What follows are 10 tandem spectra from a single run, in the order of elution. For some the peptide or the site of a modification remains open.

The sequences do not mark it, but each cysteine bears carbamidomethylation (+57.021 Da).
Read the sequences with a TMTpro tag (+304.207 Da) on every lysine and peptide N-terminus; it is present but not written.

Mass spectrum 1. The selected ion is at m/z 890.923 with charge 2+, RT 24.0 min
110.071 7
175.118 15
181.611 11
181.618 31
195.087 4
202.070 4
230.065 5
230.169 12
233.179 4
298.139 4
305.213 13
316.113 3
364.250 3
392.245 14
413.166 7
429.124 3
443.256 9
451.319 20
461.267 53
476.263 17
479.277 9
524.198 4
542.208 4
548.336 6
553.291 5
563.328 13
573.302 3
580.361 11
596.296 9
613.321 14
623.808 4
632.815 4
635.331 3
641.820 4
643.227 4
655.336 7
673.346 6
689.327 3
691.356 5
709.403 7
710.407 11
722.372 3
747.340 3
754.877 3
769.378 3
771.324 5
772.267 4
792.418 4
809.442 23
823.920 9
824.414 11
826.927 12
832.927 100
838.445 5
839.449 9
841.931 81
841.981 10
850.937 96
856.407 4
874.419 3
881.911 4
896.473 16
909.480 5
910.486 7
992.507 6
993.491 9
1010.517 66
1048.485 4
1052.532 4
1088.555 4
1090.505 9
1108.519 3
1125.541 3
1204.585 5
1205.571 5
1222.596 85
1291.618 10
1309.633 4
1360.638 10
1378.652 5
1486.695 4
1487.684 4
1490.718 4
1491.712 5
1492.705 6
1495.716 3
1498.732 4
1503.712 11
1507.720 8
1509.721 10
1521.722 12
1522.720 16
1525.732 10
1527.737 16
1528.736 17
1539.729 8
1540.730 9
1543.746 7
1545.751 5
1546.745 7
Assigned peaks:
y11+: 1222.596
prec-H3PO4++: 841.931
y9+: 1010.517
b2-H3PO4+: 461.267
y7+: 809.442
y4+: 476.263
y8+: 896.473
y1+: 175.118
y5+: 613.321
b1+: 392.245
tag ion: 305.213
y12-H3PO4+: 1291.618
y5-NH3+: 596.296
y9-NH3+: 993.491
Imm-H: 110.071
y9-H2O+: 992.507
b4-H3PO4+: 673.346
b4+: 771.324
y11-NH3+: 1205.571
y11-H2O+: 1204.585
b10-H3PO4++: 632.815
prec-H2O++: 881.911
y7-NH3+: 792.418
y10-NH3+: 1108.519
b12-H3PO4++: 754.877
b6-H3PO4+: 874.419
a1+: 364.250
y10+: 1125.541
internal PVHGML: 635.331
Plausible peptides:
1) SS[Phospho]PDNSPVHGMLR | 99%
Modifications: phosphorylation on S2; Share of listed intensity explained: 41%; Species: Homo sapiens; Precursor neutral mass: 1779.831 Da

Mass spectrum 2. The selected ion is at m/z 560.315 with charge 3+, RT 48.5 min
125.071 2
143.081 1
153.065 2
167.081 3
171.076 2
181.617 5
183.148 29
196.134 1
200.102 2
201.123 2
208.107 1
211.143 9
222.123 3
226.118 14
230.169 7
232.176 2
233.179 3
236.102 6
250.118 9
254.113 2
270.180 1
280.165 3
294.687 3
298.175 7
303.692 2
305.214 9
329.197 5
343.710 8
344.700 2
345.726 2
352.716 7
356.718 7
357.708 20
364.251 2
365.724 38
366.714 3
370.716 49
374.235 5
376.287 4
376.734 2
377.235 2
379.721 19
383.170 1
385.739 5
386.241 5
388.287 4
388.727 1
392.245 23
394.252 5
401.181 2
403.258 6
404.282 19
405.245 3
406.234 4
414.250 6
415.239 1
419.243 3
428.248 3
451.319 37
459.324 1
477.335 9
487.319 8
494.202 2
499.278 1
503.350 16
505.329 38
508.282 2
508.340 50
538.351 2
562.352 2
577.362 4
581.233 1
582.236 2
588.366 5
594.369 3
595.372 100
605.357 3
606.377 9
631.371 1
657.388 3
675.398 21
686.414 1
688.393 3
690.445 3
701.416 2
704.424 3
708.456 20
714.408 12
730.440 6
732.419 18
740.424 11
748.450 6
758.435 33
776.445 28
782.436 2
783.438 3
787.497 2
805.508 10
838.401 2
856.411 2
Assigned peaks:
y3+: 595.372
y2+: 508.340
b2+: 505.329
y1+: 451.319
internal PL-CO: 183.148
b5-H3PO4+: 776.445
b1+: 392.245
b4-H3PO4+: 675.398
y4+: 708.456
y5+: 805.508
b3+: 606.377
internal PL: 211.143
a2+: 477.335
tag ion: 305.214
b2-H2O+: 487.319
internal PLS: 298.175
y5++: 403.258
y5-H2O++: 394.252
b3-H2O+: 588.366
y3-H2O+: 577.362
internal PLS-H2O: 280.165
y4-H2O+: 690.445
internal LS: 201.123
y4-H2O++: 345.726
b5-H2O+: 856.411
y5-H2O+: 787.497
a1+: 364.251
Plausible peptides:
1) SITS[Phospho]TPLSGK | 70%
2) SITST[Phospho]PLSGK | 25%
Positional isomers that this scan does not fully resolve.
Species: Homo sapiens; Precursor neutral mass: 1677.923 Da

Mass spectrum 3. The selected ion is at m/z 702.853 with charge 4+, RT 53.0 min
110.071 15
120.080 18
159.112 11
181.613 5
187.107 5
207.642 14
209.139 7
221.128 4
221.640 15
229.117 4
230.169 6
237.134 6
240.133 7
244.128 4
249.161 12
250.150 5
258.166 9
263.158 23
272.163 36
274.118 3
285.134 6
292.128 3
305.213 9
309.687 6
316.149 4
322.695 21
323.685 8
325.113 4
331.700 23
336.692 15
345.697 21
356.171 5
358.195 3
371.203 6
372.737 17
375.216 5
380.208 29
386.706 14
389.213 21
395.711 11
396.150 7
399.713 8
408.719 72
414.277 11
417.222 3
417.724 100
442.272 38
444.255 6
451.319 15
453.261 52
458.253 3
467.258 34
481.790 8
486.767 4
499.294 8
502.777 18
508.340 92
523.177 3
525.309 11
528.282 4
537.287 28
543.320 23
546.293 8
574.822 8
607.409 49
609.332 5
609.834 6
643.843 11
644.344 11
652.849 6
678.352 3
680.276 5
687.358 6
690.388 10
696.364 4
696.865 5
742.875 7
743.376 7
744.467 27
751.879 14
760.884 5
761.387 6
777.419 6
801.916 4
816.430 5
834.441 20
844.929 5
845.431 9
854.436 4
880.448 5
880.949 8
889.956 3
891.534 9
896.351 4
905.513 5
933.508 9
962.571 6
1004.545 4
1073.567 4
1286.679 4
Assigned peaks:
b5++: 417.724
y2+: 508.340
b5-H2O++: 408.719
y3+: 607.409
b1+: 442.272
b2++: 272.163
b6++: 467.258
b4-H2O++: 380.208
b8-H2O++: 537.287
y4+: 744.467
b2-H2O++: 263.158
b2+: 543.320
b4++: 389.213
b3++: 345.697
b5+: 834.441
Imm-F: 120.080
b7++: 502.777
y4++: 372.737
y1+: 451.319
b1++: 221.640
b3-H2O++: 336.692
Imm-H: 110.071
internal SV-CO: 159.112
a1+: 414.277
b2-H2O+: 525.309
b3+: 690.388
tag ion: 305.213
y5+: 891.534
b6+: 933.508
y8++: 574.822
y6++: 481.790
b8++: 546.293
internal HV-CO: 209.139
b4+: 777.419
y6+: 962.571
y12-H3PO4++ isotope: 761.387
internal HV: 237.134
internal FH: 285.134
y10-H3PO4++: 652.849
y9-H3PO4++ isotope: 609.834
y9-H3PO4++: 609.332
a6+: 905.513
y11-H3PO4++ isotope: 696.865
y12-H3PO4++: 760.884
internal AFH: 356.171
internal SV: 187.107
b5-H2O+: 816.430
y11-H3PO4++: 696.364
internal VE: 229.117
b7+: 1004.545
internal SVE: 316.149
b8-H2O+: 1073.567
internal SGV: 244.128
b6-H2O++: 458.253
internal FSG-H2O: 274.118
prec-H3PO4++++: 678.352
internal FSG: 292.128
Plausible peptides:
1) HTFSGVASVESSS[Phospho]GEAFHVGK | 85%
2) HTFSGVASVESS[Phospho]SGEAFHVGK | 10%
Positional isomers that this scan does not fully resolve.
Modifications: phosphorylation on S13; Share of listed intensity explained: 72%; Species: Bos taurus; Precursor neutral mass: 2807.383 Da

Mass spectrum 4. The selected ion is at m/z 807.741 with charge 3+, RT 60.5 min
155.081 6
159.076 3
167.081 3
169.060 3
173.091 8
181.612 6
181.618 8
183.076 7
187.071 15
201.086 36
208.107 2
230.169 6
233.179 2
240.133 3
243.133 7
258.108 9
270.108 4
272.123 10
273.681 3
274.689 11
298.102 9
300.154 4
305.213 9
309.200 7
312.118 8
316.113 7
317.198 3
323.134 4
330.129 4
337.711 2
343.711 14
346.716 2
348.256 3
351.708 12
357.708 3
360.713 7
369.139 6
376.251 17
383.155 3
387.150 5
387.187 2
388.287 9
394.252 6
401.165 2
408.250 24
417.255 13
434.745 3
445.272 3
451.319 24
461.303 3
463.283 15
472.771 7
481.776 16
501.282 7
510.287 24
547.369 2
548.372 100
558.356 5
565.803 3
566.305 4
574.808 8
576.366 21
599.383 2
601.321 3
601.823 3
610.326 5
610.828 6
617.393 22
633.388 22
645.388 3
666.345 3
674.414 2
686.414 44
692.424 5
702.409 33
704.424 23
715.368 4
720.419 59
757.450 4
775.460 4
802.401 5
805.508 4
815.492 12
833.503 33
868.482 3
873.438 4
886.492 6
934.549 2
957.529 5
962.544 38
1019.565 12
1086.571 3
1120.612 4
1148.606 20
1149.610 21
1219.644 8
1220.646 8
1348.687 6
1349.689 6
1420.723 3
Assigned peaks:
y2+: 548.372
b5+: 720.419
b7+: 962.544
internal EA: 201.086
b5-H2O+: 702.409
b6+: 833.503
y1+: 451.319
y4-H3PO4+: 704.424
b4+: 633.388
y3-H3PO4+: 617.393
b9+ isotope: 1149.610
b3+: 576.366
b9+: 1148.606
b1+: 376.251
b2+: 463.283
internal EG: 187.071
b6-H2O+: 815.492
b8+: 1019.565
y2++: 274.689
internal AEA: 272.123
internal EGE-H2O: 298.102
tag ion: 305.213
internal GEA: 258.108
internal EAE-H2O: 312.118
internal EA-CO: 173.091
b10+ isotope: 1220.646
b10+: 1219.644
internal LE: 243.133
internal EGE: 316.113
internal EA-H2O: 183.076
y3-H3PO4++: 309.200
b11+ isotope: 1349.689
b11+: 1348.687
a5+: 692.424
internal EGEA: 387.150
y4+: 802.401
b3-H2O+: 558.356
internal EAE: 330.129
a6+: 805.508
y5-H3PO4+: 775.460
y5+: 873.438
a9+: 1120.612
y3+: 715.368
internal LEG: 300.154
internal EG-H2O: 169.060
b2-H2O+: 445.272
internal AS: 159.076
a1+: 348.256
internal GSLE: 387.187
internal EAEA: 401.165
a7+: 934.549
Plausible peptides:
1) ASLGSLEGEAEAEASS[Phospho]PK | 99%
Modifications: phosphorylation on S16; Share of listed intensity explained: 69%; Species: Homo sapiens; Precursor neutral mass: 2420.201 Da

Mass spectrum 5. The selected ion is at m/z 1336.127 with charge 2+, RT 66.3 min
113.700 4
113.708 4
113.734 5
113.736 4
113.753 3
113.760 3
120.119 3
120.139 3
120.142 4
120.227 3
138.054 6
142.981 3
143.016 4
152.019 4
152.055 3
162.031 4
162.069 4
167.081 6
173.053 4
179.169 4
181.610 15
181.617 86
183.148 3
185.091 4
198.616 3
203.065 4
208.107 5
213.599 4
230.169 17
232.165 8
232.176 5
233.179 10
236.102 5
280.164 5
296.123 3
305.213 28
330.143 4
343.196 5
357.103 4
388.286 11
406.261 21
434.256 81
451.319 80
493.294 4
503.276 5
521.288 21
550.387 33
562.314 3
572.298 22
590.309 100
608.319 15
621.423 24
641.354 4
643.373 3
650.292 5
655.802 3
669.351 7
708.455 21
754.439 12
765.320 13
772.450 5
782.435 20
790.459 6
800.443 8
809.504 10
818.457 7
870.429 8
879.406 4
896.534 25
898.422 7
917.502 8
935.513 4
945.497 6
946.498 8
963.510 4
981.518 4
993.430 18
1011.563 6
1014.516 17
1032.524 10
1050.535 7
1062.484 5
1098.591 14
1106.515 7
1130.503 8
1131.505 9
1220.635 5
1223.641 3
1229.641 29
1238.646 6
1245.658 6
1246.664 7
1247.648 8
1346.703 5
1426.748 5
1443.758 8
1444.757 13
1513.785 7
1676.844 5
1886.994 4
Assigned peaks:
b3-H3PO4+: 590.309
b1+: 434.256
y1+: 451.319
y2+: 550.387
tag ion: 305.213
y6+: 896.534
y3+: 621.423
y4+: 708.455
a1+: 406.261
b2+: 521.288
y8+: 1098.591
y11+ isotope: 1444.757
y5+: 809.504
b7-H3PO4+ isotope: 1131.505
b7-H3PO4+: 1130.503
b5-H3PO4+: 800.443
a5+: 870.429
y11+: 1443.758
y9+ isotope: 1246.664
b5+: 898.422
y9+: 1245.658
y7+: 1011.563
b2-H2O+: 503.276
y10+: 1346.703
internal SD: 203.065
b6-H3PO4+: 963.510
a2+: 493.294
Plausible peptides:
1) ESS[Phospho]PLYS[Phospho]PTFSDSTSAVK | 85%
2) ESSPLY[Phospho]S[Phospho]PTFSDSTSAVK | 10%
Positional isomers that this scan does not fully resolve.
Modifications: phosphorylation on S3 and phosphorylation on S7; Share of listed intensity explained: 49%; Species: Homo sapiens; Precursor neutral mass: 2670.239 Da

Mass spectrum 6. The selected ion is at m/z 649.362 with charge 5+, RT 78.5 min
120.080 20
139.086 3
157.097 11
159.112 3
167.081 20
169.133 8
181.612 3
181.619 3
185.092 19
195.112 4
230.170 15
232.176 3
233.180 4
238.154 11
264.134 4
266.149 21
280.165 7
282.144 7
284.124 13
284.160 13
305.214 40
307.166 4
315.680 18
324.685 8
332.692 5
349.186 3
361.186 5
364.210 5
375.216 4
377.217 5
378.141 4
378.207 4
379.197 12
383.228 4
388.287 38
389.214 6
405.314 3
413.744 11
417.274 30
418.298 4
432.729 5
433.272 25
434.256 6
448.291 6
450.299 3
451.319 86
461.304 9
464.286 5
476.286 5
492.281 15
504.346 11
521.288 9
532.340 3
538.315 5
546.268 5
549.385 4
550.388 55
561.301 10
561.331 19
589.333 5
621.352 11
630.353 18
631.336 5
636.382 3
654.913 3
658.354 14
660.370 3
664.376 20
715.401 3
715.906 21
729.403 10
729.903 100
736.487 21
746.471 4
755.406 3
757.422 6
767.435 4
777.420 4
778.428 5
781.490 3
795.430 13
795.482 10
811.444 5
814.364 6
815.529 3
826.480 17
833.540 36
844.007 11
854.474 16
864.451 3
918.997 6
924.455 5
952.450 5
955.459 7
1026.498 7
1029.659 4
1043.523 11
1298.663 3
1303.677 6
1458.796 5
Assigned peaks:
b7++: 729.903
y1+: 451.319
y2+: 550.388
tag ion: 305.214
y5+: 833.540
y5++: 417.274
b1+: 433.272
y4+: 736.487
internal VPS-H2O: 266.149
Imm-F: 120.080
internal CAK: 664.376
internal PS-H2O: 167.081
b2+: 561.331
internal PS: 185.092
b3-H2O+: 630.353
internal PPSPL: 492.281
b4+: 795.430
internal VPS: 284.160
internal PPPS: 379.197
internal PS-CO: 157.097
y14-H3PO4++: 844.007
internal AK: 504.346
y13-H3PO4++: 795.482
b6+: 1026.498
internal PPS: 282.144
b5+: 955.459
b11++: 918.997
b7+: 1458.796
prec++++: 811.444
b8++: 778.428
b3-NH3+: 631.336
internal PPPSPL: 589.333
internal PLS[Phospho]: 378.141
internal PPS-H2O: 264.134
y7+: 1029.659
internal PP: 195.112
a4+: 767.435
b4-H2O+: 777.420
internal VPSV: 383.228
y10-H3PO4++: 654.913
y5-H2O+: 815.529
Plausible peptides:
1) QQSFCAKPPPSPLS[Phospho]PVPSVVK | 95%
Modifications: phosphorylation on S14; Share of listed intensity explained: 63%; Species: Homo sapiens; Precursor neutral mass: 3241.774 Da

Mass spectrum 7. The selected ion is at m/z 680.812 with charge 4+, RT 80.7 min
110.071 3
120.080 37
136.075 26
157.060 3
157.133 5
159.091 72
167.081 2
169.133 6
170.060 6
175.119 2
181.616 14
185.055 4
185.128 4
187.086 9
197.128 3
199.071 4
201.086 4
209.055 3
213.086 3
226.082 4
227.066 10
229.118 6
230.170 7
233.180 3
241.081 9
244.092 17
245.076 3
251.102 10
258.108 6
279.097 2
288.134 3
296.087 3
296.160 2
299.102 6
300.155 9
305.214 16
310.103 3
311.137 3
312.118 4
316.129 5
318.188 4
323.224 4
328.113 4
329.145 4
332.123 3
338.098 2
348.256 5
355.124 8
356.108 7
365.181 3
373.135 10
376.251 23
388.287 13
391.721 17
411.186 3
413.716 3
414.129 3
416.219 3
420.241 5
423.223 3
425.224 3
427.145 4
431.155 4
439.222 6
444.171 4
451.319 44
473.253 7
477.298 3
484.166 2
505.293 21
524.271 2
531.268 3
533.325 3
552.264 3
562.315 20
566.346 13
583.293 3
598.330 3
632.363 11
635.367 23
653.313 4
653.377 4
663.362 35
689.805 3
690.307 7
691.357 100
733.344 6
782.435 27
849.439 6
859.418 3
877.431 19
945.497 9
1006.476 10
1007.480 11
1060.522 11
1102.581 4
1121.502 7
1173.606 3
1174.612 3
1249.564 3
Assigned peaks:
b4+: 691.357
Imm-W: 159.091
y1+: 451.319
Imm-F: 120.080
a4+: 663.362
y4-H3PO4+: 782.435
Imm-Y: 136.075
y3-H3PO4+: 635.367
b1+: 376.251
b2+: 505.293
b3+: 562.315
b5+: 877.431
y4-H3PO4++: 391.721
internal DQ: 244.092
tag ion: 305.214
y2+: 566.346
y6-H3PO4+: 1060.522
b6+ isotope: 1007.480
internal DY-CO: 251.102
internal EDQ: 373.135
internal ED-H2O: 227.066
b6+: 1006.476
y5-H3PO4+: 945.497
internal ALD: 300.155
internal EDQ-H2O: 355.124
b7+: 1121.502
y5-H3PO4++: 473.253
y3+: 733.344
a5+: 849.439
internal LD: 229.118
internal QE: 258.108
internal AL-CO: 157.133
a1+: 348.256
internal EW: 316.129
internal WED: 431.155
internal AL: 185.128
internal DQEA: 444.171
y3-H3PO4++: 318.188
internal EA: 201.086
internal QEA: 329.145
internal YF: 311.137
y7-H3PO4+ isotope: 1174.612
internal ED: 245.076
a2+: 477.298
y7-H3PO4+: 1173.606
b8+: 1249.564
internal EW-CO: 288.134
b5-H2O+: 859.418
internal DY: 279.097
Plausible peptides:
1) AEGEWEDQEALDYFS[Phospho]DK | 99%
Modifications: phosphorylation on S15; Share of listed intensity explained: 76%; Species: Homo sapiens; Precursor neutral mass: 2719.219 Da

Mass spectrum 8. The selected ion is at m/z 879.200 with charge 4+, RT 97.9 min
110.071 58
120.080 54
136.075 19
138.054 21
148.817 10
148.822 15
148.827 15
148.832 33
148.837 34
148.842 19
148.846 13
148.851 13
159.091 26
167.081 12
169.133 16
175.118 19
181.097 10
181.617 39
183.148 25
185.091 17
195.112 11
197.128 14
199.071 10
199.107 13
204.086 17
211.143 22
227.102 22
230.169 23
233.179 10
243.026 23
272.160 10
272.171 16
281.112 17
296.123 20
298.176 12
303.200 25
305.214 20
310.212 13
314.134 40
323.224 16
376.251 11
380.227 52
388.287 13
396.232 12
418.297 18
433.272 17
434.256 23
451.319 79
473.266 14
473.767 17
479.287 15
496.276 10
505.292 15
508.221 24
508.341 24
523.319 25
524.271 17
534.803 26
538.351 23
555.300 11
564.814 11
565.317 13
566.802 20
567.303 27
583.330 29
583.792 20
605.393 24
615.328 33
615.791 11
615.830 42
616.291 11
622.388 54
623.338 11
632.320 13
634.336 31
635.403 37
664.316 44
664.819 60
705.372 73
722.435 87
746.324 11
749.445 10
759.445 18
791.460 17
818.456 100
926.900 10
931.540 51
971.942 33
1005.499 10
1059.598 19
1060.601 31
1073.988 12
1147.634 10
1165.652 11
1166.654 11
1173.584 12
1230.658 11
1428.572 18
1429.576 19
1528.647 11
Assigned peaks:
b5+: 818.456
y4+: 722.435
y1+: 451.319
b4+: 705.372
y9++ isotope: 664.819
b6+: 931.540
y9++: 664.316
y9-H3PO4++ isotope: 615.830
internal PES: 314.134
y9-H3PO4++: 615.328
b3+: 634.336
y8-H3PO4++ isotope: 567.303
b1+: 434.256
y2+: 538.351
internal PES-H2O: 296.123
tag ion: 305.214
y8-CH4SO++: 583.792
y8-H3PO4++: 566.802
b7+: 1059.598
internal PESPI: 524.271
y5-H3PO4+: 791.460
b2+: 505.292
y9-CH4SO++: 632.320
internal PIV: 310.212
y5-H3PO4++: 396.232
internal SPI: 298.176
y8++ isotope: 616.291
y8++: 615.791
internal PESPIV: 623.338
internal GLT: 272.160
Plausible peptides:
1) EAEALLQSM[Oxidation]GLTPESPIVPPPM[Oxidation]S[Phospho]PSSK | 98%
Modifications: oxidation on M9, oxidation on M22 and phosphorylation on S23; Share of listed intensity explained: 41%; Species: Homo sapiens; Precursor neutral mass: 3512.771 Da

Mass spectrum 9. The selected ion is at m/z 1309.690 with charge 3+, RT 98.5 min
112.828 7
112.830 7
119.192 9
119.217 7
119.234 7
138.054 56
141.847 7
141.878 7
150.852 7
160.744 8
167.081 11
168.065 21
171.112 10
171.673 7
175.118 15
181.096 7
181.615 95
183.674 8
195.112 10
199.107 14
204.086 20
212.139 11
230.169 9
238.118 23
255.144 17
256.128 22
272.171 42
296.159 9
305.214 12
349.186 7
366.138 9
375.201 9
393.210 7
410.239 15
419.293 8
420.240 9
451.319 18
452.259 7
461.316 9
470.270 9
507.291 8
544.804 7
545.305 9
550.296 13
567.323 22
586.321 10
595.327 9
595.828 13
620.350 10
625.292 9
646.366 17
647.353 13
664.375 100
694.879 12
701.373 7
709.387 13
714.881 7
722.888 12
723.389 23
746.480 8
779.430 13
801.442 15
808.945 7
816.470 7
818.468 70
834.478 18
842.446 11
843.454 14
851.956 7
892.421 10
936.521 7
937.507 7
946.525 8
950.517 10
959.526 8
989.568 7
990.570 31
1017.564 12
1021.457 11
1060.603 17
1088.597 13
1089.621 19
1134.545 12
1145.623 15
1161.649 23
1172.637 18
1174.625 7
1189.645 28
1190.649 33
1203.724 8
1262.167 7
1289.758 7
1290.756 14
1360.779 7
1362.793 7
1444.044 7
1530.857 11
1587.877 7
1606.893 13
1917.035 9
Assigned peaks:
y6+: 664.375
b4+: 818.468
y2+: 272.171
b8+ isotope: 1190.649
y10+: 990.570
b8+: 1189.645
internal PTG-H2O: 238.118
a8+: 1161.649
internal PTG: 256.128
y5+: 567.323
y8+: 834.478
y6-H2O+: 646.366
y2-NH3+: 255.144
a7+: 1060.603
y1+: 175.118
b4-NH3+: 801.442
internal TP: 199.107
b8++ isotope: 595.828
b12++: 779.430
b7+: 1088.597
y6-NH3+: 647.353
y5-NH3+: 550.296
b6+: 1017.564
b11++: 722.888
tag ion: 305.214
y16-H3PO4+: 1530.857
b14-H2O++: 842.446
internal PP: 195.112
internal GL: 171.112
b8-H2O++: 586.321
internal PPT: 296.159
b8++: 595.327
b1+: 461.316
y4+: 470.270
b5+: 946.525
y17-H3PO4+: 1587.877
internal TP-H2O: 181.096
y13+: 1289.758
y8-H2O+: 816.470
internal PPPT: 393.210
a6+: 989.568
y14+: 1360.779
y4-H2O+: 452.259
b7++: 544.804
Plausible peptides:
1) RLEDQAATPTGLGSLTPSAAGS[Phospho]TASLVGVGLPPPTPR | 30%
2) RLEDQAATPTGLGSLTPSAAGST[Phospho]ASLVGVGLPPPTPR | 30%
3) RLEDQAATPTGLGS[Phospho]LTPSAAGSTASLVGVGLPPPTPR | 20%
4) RLEDQAATPTGLGSLT[Phospho]PSAAGSTASLVGVGLPPPTPR | 5%
Positional isomers that this scan does not fully resolve.
Species: Homo sapiens; Precursor neutral mass: 3926.048 Da

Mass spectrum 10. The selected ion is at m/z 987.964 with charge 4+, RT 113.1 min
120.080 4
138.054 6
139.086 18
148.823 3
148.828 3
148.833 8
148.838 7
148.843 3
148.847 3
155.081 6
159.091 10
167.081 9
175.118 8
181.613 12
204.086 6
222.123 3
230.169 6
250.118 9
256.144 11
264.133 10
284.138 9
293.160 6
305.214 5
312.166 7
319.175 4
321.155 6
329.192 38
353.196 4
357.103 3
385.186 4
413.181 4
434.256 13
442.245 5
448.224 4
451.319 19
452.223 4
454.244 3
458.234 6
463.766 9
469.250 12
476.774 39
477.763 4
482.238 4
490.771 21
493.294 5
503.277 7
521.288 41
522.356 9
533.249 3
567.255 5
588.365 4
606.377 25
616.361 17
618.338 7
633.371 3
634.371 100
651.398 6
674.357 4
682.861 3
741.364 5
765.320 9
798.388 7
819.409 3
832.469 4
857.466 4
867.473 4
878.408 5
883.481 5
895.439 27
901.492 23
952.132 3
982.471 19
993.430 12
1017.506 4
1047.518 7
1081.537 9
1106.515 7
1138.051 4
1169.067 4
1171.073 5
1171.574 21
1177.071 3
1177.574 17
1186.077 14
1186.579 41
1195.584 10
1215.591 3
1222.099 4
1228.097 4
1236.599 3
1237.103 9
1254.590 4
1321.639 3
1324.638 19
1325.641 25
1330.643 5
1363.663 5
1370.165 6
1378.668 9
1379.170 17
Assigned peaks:
b3+: 634.371
b2+: 521.288
y3+: 329.192
y8+: 895.439
a3+: 606.377
y12+ isotope: 1325.641
b6-H3PO4+: 901.492
y9+: 982.471
y12+: 1324.638
b3-H2O+: 616.361
y23-H3PO4++: 1186.077
b1+: 434.256
internal PGASR: 469.250
internal PW-CO: 256.144
Imm-W: 159.091
internal PW: 284.138
y10+: 1081.537
y1+: 175.118
y3-NH3+: 312.166
y7+: 798.388
b2-H2O+: 503.277
internal PG: 155.081
y4+: 458.234
internal PGPWE: 567.255
y8-NH3+: 878.408
tag ion: 305.214
y6+: 741.364
a2+: 493.294
internal PPWT: 482.238
internal PWT: 385.186
y8++: 448.224
internal PWE: 413.181
b5+: 832.469
y24-H3PO4++: 1236.599
Plausible peptides:
1) ESLPTS[Phospho]PPWTPGASRPPSS[Phospho]LDGWVSPGPWEPGR | 35%
2) ESLPTS[Phospho]PPWTPGAS[Phospho]RPPSSLDGWVSPGPWEPGR | 30%
3) ESLPTS[Phospho]PPWTPGASRPPS[Phospho]SLDGWVSPGPWEPGR | 25%
4) ESLPTS[Phospho]PPWT[Phospho]PGASRPPSSLDGWVSPGPWEPGR | 5%
Positional isomers that this scan does not fully resolve.
Species: Homo sapiens; Precursor neutral mass: 3947.827 Da

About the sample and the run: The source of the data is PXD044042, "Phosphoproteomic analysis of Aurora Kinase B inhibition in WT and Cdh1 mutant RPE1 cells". The origin of the sample is Homo sapiens. Conditions of this sample: strain: RPE1; material: cells; tmt mix: wild type and Cdh1 mutant, barasertib and untreated. The proteins were cleaved with trypsin. Acquisition details: instrument Orbitrap Eclipse, fragmentation HCD.